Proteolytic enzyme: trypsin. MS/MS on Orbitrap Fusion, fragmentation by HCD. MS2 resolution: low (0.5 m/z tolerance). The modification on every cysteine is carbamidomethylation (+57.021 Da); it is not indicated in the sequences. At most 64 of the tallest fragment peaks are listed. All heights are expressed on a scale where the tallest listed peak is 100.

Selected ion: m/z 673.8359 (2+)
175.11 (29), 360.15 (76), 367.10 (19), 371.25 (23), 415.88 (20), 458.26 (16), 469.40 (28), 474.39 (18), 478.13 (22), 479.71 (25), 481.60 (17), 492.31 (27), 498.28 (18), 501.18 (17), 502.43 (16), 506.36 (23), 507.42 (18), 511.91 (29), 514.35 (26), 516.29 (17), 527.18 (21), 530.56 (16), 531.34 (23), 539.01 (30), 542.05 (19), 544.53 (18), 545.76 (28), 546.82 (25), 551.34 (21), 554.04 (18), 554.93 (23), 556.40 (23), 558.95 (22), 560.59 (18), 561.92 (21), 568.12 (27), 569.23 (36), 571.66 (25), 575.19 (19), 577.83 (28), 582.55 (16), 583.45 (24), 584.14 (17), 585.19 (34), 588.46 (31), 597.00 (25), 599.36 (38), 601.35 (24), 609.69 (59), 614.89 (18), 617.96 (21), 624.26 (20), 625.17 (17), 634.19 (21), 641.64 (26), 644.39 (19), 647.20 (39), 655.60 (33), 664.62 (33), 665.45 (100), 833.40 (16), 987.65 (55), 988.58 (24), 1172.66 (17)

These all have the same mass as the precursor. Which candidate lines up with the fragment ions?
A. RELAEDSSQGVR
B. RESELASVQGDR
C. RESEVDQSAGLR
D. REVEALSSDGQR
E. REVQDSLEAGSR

REVEALSSDGQR (D).

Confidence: 99%
Interpreted peaks: 360.15 -> y3; 987.65 -> b9; 585.19 -> b5; 664.62 -> p-H2O++; 175.11 -> y1; 514.35 -> b4; 988.58 -> b9 iso1; 531.34 -> y10++; 367.10 -> b3-H2O; 1172.66 -> b11; 458.26 -> y4-NH3; 833.40 -> y8